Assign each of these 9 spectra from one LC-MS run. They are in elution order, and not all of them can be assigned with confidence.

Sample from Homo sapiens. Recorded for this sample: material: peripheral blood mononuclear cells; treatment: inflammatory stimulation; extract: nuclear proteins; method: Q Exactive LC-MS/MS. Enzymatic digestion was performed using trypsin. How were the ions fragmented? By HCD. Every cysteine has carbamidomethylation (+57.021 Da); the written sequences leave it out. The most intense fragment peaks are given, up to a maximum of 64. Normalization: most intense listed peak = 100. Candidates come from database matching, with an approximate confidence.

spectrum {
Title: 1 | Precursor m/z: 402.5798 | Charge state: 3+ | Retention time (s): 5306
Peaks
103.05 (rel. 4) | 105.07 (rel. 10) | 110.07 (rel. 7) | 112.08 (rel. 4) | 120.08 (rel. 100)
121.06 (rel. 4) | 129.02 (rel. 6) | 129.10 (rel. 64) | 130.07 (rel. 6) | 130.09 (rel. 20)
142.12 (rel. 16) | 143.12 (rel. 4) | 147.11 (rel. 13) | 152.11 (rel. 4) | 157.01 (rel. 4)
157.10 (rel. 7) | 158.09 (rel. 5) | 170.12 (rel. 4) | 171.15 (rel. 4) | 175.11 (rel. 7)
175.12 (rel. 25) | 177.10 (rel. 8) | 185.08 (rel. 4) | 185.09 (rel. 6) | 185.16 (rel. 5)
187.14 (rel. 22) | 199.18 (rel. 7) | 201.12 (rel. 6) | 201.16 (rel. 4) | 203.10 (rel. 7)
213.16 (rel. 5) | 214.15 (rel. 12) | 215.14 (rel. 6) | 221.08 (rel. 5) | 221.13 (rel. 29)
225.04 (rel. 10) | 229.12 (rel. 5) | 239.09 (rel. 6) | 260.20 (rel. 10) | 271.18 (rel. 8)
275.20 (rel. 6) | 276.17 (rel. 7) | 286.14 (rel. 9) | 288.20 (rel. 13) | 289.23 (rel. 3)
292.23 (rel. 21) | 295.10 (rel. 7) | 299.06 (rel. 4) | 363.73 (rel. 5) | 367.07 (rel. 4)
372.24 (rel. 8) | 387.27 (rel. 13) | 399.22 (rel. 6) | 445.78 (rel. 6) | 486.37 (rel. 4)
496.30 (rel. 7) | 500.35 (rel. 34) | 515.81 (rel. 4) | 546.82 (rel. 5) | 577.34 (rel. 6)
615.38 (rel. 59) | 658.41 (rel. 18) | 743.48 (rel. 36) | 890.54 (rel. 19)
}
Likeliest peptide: ITTFKDLVIR
Reliability: 0.99
Could also be: none close
Molecular formula: C56H96N14O15
Calculated monoisotopic mass: 1204.7180 Da
Mass error: -0.3 ppm
Bond coverage: 9 of 9
Fragment matches:
120.08,Imm-F
158.09,y(1)-NH3
175.11,TT-CO internal
175.12,y(1)
185.16,LV-CO internal
187.14,a(2)
201.12,DL-CO internal
203.10,TT internal
213.16,LV internal
215.14,b(2)
229.12,DL internal
271.18,y(2)-NH3
276.17,FK internal
288.20,y(2)
363.73,y(6)-NH3++
372.24,y(6)++
387.27,y(3)
445.78,y(7)++
496.30,y(8)++
500.35,y(4)
546.82,y(9)++
615.38,y(5)
743.48,y(6)
890.54,y(7)

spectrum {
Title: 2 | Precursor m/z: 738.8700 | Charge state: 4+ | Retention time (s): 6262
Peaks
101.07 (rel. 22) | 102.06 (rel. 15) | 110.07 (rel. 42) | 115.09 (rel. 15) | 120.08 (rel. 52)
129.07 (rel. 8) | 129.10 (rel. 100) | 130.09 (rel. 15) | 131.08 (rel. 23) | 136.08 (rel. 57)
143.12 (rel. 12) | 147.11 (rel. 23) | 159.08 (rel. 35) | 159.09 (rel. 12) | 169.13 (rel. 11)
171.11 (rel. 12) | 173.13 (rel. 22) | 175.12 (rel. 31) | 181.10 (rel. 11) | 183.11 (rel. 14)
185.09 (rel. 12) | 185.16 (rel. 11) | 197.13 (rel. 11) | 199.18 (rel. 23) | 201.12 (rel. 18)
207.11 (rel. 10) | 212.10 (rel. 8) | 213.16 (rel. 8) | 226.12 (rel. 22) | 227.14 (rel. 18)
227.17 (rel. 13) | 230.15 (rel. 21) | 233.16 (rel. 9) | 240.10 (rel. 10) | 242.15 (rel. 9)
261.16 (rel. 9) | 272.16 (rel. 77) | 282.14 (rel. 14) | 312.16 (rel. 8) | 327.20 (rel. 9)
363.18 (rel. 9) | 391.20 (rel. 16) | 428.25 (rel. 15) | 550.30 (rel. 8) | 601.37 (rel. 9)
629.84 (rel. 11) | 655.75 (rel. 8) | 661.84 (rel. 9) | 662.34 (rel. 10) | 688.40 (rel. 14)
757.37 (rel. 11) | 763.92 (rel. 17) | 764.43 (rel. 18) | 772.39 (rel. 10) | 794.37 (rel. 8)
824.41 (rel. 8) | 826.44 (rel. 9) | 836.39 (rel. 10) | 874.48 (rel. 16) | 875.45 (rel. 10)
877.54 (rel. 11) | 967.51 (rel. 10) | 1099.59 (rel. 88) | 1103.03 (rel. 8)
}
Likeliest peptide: SALIPQ(deam)HSAGCDSTPTTKPQWSLELAR
Reliability: 0.55
Could also be: SALIPQHSAGCDSTPTTKPQWSLELAR with an M+1 precursor (prob. 0.35)
Fragment matches, assuming the first:
101.07,Imm-Q
102.06,Imm-E
110.07,Imm-H
131.08,a(2)
159.08,b(2)
159.09,Imm-W
175.12,y(1)
272.16,b(3)
327.20,TKP internal
428.25,PTTK internal
550.30,y(9)++
601.37,y(5)
688.40,y(6)
763.92,y(13)++
764.43,y(13)++ isotope
874.48,y(7)
1099.59,y(9)
1103.03,y(20)++

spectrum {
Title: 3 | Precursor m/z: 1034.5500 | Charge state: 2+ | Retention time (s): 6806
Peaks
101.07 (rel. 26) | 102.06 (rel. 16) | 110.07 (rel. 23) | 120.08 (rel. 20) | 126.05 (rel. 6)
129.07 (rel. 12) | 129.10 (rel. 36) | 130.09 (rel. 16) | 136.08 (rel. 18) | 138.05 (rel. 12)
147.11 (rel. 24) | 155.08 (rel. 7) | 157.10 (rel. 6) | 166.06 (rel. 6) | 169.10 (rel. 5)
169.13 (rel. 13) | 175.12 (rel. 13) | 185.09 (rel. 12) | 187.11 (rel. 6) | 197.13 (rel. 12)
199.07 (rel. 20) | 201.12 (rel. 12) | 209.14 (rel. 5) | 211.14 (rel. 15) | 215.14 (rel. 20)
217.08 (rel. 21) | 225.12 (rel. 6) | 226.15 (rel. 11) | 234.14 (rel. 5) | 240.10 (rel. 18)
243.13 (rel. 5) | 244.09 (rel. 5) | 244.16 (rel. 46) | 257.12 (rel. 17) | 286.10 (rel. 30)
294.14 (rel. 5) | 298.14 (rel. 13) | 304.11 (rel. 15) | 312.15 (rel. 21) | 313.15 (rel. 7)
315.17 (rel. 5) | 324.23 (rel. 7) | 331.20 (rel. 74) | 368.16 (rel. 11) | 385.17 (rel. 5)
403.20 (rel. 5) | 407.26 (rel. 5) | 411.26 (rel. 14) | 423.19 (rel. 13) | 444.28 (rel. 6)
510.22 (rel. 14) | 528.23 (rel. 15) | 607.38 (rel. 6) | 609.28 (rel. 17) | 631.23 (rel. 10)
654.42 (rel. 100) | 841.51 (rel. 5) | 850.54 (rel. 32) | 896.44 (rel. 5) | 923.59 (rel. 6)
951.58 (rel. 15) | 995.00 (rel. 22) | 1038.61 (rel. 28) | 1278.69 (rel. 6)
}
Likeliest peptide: ELSESVQQQSTPVPLISPK with an M+1 precursor
Reliability: 0.35
Could also be: ELSESVQQQ(deam)STPVPLISPK (prob. 0.35); ELSESVQQ(deam)QSTPVPLISPK (prob. 0.15)
Fragment matches, assuming the first:
101.07,Imm-Q
102.06,a(1)
129.10,y(1)-H2O
130.09,y(1)-NH3
147.11,y(1)
157.10,SP-CO internal
169.10,SV-H2O internal
169.13,PV-CO internal
185.09,SP internal
187.11,SV internal
197.13,PV internal
199.07,SE-H2O internal
201.12,LS internal
211.14,PL internal
215.14,a(2)
217.08,SE internal
225.12,b(2)-H2O
226.15,y(2)-H2O
243.13,b(2)
244.16,y(2)
257.12,QQ internal
286.10,SES-H2O internal
304.11,SES internal
312.15,b(3)-H2O
315.17,SVQ internal
324.23,PLI internal
331.20,y(3)
407.26,PVPL internal
411.26,PLIS internal
444.28,y(4)
528.23,b(5)-H2O
607.38,PVPLIS internal
654.42,y(6)
850.54,y(8)
951.58,y(9)
1038.61,y(10)

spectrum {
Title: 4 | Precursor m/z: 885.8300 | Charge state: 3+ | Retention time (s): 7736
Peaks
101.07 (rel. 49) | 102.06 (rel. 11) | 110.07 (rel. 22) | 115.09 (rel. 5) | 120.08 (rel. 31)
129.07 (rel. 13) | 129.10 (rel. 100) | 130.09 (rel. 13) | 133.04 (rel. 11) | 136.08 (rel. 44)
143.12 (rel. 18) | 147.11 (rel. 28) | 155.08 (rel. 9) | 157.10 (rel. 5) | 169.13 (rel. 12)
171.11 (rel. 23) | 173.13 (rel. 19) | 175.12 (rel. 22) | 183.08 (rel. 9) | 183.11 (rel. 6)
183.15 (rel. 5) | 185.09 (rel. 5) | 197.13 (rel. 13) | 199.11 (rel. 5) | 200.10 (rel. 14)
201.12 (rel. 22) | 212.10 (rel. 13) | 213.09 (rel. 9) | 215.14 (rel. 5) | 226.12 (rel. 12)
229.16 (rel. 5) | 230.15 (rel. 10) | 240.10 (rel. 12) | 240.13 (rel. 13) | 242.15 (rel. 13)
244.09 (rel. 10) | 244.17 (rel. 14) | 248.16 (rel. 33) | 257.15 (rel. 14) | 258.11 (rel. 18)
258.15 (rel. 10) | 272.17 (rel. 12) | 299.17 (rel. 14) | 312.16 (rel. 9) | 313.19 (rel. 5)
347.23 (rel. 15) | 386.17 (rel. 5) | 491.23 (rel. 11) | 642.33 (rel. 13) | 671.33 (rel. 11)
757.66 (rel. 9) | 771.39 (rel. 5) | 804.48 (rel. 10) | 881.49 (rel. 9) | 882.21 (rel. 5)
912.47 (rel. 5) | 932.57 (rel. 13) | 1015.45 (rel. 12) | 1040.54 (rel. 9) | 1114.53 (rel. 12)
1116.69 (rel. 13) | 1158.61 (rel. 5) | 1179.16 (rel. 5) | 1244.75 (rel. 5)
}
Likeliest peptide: VAQEKDQLQEQLQALKESLKVTK with an M+1 precursor
Reliability: 0.90
Could also be: none close
Molecular formula: C115H200N32O39
Calculated monoisotopic mass: 2653.4650 Da
Bond coverage: 12 of 22
Fragment matches:
101.07,Imm-Q
102.06,Imm-E
129.10,y(1)-H2O
130.09,y(1)-NH3
143.12,a(2)
147.11,y(1)
171.11,b(2)
230.15,y(2)-H2O
248.16,y(2)
299.17,b(3)
313.19,LQA internal
347.23,y(3)
386.17,QEQ internal
671.33,b(6)
804.48,y(7)
912.47,b(8)
932.57,y(8)
1040.54,b(9)
1116.69,y(10)
1244.75,y(11)

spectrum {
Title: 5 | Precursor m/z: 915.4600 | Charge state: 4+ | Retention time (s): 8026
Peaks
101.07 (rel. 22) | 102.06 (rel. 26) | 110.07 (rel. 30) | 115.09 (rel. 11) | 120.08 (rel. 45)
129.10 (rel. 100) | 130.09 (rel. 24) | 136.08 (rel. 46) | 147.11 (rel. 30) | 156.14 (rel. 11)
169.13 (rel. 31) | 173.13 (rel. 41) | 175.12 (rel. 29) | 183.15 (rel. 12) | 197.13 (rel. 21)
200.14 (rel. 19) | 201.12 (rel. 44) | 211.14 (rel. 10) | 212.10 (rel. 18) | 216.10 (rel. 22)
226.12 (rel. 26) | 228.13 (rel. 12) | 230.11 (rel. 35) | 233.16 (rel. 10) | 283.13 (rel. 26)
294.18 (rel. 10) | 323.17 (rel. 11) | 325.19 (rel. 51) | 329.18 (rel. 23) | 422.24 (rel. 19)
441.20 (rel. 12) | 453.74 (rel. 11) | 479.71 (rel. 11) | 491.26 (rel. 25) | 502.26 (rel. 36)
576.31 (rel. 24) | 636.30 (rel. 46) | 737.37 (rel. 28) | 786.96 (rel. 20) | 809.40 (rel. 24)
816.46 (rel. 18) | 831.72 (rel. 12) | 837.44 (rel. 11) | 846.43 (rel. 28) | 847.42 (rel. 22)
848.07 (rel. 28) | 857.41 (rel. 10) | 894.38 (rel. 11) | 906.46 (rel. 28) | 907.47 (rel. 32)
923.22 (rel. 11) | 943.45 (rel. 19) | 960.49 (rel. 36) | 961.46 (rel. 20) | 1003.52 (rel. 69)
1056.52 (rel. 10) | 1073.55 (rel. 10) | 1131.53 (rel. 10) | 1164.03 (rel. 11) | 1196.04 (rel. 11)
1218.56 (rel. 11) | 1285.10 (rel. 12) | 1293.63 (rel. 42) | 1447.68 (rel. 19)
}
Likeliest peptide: KNTEYPLNLPVEDIQKRPDQTWVQCDACLK
Reliability: 0.60
Could also be: none close
Fragment matches:
101.07,Imm-Q
102.06,Imm-E
129.10,y(1)-H2O
130.09,y(1)-NH3
136.08,Imm-Y
147.11,y(1)
226.12,b(2)-NH3
325.19,PLN internal
441.20,PVED internal
491.26,y(4)
636.30,b(5)
846.43,b(7)
894.38,y(7)
943.45,b(8)-NH3
960.49,b(8)
1056.52,b(9)-NH3
1073.55,b(9)
1285.10,y(21)-NH3++
1293.63,y(21)++

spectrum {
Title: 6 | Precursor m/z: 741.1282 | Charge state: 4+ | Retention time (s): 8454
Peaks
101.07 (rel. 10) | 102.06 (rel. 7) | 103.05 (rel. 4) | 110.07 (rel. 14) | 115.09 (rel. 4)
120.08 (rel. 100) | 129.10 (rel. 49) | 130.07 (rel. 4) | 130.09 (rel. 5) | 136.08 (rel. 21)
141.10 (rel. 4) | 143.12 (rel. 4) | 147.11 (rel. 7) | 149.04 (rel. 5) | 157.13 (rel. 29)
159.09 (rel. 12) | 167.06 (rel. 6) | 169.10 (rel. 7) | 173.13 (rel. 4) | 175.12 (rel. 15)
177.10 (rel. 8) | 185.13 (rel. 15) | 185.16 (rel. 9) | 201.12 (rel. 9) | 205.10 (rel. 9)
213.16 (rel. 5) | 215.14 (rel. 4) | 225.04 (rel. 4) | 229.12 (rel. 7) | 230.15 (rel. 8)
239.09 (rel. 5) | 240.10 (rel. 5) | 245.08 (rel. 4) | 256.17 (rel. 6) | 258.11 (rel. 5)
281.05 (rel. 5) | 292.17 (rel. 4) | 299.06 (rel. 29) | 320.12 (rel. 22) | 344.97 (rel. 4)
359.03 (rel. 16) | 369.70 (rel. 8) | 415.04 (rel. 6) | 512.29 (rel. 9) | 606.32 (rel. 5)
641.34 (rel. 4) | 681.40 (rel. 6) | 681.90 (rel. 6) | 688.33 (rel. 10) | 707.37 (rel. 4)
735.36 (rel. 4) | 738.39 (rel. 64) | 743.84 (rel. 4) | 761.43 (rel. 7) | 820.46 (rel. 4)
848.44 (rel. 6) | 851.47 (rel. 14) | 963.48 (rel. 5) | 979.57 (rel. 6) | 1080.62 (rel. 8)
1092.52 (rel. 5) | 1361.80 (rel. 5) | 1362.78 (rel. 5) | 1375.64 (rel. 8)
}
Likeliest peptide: FGDLDEQEFVYKEPAITKLPEISHR
Reliability: 0.90
Could also be: none close
Molecular formula: C135H205N33O42
Calculated monoisotopic mass: 2960.4920 Da
Mass error: -2.8 ppm
Bond coverage: 10 of 24
Fragment matches:
101.07,Imm-Q
102.06,Imm-E
110.07,Imm-H
120.08,Imm-F
136.08,Imm-Y
141.10,PA-CO internal
157.13,AI-CO internal
169.10,PA internal
173.13,IS-CO internal
175.12,y(1)
177.10,a(2)
185.13,AI internal
201.12,IS internal
205.10,b(2)
215.14,IT internal
229.12,DL internal
230.15,TK internal
240.10,EQ-H2O internal
245.08,DE internal
258.11,EQ internal
292.17,YK internal
320.12,b(3)
369.70,y(6)++
512.29,y(4)
641.34,y(5)
681.40,y(12)++
681.90,y(12)++ isotope
738.39,y(6)
851.47,y(7)
979.57,y(8)
1080.62,y(9)
1361.80,y(12)

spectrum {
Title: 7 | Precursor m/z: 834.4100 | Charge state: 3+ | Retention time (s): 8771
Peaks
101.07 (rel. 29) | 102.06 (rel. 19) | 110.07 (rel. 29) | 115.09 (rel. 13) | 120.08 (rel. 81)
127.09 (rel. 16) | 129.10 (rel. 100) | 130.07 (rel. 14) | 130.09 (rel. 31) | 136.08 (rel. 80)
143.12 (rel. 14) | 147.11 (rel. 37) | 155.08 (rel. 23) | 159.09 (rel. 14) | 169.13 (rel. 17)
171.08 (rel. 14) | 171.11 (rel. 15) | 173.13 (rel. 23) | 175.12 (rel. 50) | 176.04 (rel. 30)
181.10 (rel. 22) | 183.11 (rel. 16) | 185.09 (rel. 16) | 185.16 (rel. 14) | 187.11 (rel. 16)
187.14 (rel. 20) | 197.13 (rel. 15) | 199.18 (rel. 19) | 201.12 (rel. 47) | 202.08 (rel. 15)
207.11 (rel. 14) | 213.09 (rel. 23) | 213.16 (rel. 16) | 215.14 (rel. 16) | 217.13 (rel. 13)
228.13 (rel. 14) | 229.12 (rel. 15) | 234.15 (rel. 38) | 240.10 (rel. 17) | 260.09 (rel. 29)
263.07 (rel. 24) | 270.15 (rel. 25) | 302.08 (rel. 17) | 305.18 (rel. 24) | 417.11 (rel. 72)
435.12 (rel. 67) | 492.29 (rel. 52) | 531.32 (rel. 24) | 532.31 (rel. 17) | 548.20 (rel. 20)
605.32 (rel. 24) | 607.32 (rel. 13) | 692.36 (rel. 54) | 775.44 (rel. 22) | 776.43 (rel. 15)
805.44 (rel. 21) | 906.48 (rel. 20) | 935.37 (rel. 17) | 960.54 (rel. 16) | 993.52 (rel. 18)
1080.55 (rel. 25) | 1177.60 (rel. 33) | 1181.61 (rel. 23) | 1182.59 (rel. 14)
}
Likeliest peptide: (carb)-MSGDLSSNVTVSVTSSTISSNVASK
Reliability: 0.90
Could also be: none close
Molecular formula: C100H173N29O43S
Calculated monoisotopic mass: 2500.1963 Da
Mass error: +4.8 ppm
Bond coverage: 10 of 24
Fragment matches:
129.10,y(1)-H2O
130.09,y(1)-NH3
147.11,y(1)
234.15,y(2)
305.18,y(3)
605.32,y(6)
692.36,y(7)
805.44,y(8)
906.48,y(9)
993.52,y(10)
1080.55,y(11)
1181.61,y(12)

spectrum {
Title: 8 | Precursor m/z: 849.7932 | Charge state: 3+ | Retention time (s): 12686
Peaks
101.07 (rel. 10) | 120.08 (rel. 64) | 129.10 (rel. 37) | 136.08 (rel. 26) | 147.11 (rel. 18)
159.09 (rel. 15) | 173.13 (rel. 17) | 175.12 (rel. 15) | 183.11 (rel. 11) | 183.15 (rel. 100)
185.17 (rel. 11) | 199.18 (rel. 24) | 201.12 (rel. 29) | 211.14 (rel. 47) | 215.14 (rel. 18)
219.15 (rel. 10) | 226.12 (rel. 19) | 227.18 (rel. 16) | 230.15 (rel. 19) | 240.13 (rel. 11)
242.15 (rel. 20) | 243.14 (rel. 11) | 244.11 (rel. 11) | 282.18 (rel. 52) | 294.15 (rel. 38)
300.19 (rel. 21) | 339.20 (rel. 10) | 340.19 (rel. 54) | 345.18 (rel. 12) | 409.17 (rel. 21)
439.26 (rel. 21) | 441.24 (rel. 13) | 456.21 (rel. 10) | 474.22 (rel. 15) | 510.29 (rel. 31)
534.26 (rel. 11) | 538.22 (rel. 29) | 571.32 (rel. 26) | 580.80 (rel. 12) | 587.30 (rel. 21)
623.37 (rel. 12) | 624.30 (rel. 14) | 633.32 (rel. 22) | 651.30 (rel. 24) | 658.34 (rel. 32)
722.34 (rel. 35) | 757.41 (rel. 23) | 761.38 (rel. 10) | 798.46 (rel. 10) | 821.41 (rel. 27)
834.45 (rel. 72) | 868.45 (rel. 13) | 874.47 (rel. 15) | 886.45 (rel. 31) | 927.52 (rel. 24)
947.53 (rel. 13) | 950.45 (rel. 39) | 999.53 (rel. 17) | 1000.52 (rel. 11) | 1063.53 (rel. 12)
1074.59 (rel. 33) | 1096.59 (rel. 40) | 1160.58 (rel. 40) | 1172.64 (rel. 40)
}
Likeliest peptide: ISVIQKEEFVLTPIEVAIEDM(ox)K
Reliability: 0.99
Could also be: none close
Molecular formula: C115H191N25O37S
Calculated monoisotopic mass: 2546.3553 Da
Mass error: +1.0 ppm
Bond coverage: 15 of 21
Fragment matches:
101.07,Imm-Q
120.08,Imm-F
129.10,y(1)-H2O
147.11,y(1)
173.13,a(2)
183.11,b(2)-H2O
201.12,b(2)
230.15,y(2)-CH4SO
282.18,b(3)-H2O
294.15,y(2)
300.19,b(3)
340.19,PIE internal
345.18,y(3)-CH4SO
409.17,y(3)
439.26,PIEV internal
441.24,TPIE internal
474.22,y(4)-CH4SO
510.29,PIEVA internal
534.26,KEEF internal
538.22,y(4)
580.80,y(10)++
587.30,y(5)-CH4SO
623.37,PIEVAI internal
651.30,y(5)
658.34,y(6)-CH4SO
722.34,y(6)
757.41,y(7)-CH4SO
798.46,b(7)
821.41,y(7)
886.45,y(8)-CH4SO
927.52,b(8)
950.45,y(8)
999.53,y(9)-CH4SO
1063.53,y(9)
1074.59,b(9)
1096.59,y(10)-CH4SO
1160.58,y(10)

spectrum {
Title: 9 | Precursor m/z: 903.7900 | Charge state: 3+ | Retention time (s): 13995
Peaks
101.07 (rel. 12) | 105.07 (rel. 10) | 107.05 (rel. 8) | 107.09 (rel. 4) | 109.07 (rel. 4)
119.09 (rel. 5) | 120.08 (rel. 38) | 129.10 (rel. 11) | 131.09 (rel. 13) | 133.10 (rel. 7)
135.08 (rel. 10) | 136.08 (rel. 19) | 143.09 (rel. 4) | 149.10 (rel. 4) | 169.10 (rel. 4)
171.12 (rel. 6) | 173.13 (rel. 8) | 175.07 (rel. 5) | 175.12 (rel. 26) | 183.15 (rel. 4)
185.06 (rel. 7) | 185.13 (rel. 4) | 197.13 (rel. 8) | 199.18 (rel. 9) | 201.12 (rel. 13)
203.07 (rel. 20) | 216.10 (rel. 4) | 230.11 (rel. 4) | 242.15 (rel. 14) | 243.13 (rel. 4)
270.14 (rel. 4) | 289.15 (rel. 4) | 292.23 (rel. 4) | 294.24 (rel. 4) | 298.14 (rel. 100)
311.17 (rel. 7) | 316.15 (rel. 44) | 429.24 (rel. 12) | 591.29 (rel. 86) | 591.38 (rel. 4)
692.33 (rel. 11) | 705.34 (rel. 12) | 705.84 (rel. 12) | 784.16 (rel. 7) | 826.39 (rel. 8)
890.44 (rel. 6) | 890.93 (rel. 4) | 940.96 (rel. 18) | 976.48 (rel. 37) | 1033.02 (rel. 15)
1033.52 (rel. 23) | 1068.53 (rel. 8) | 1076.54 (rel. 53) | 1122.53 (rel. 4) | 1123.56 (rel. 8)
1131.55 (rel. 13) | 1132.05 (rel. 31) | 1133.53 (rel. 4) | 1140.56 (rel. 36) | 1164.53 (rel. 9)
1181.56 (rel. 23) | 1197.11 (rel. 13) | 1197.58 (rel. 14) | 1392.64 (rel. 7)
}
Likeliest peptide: DSLIQSLATQLELDGFERGPFSER with an M+1 precursor
Reliability: 0.90
Could also be: none close
Molecular formula: C118H186N32O41
Calculated monoisotopic mass: 2707.3453 Da
Bond coverage: 13 of 23
Fragment matches:
101.07,Imm-Q
120.08,Imm-F
173.13,SL-CO internal
175.07,a(2)
175.12,y(1)
185.06,b(2)-H2O
201.12,SL internal
203.07,b(2)
216.10,QS internal
230.11,TQ internal
242.15,IQ internal
243.13,LE internal
298.14,b(3)-H2O
316.15,b(3)
429.24,b(4)
591.29,y(10)++
692.33,y(6)
705.34,y(12)++
705.84,y(12)++ isotope
826.39,y(14)++
890.44,y(15)++
940.96,y(16)++
976.48,y(17)++
1033.02,y(18)++
1033.52,y(18)++ isotope
1076.54,y(19)++
1131.55,y(20)-H2O++
1132.05,y(20)-NH3++
1140.56,y(20)++
1164.53,y(10)-NH3
1181.56,y(10)
1197.11,y(21)++
1392.64,y(12)-NH3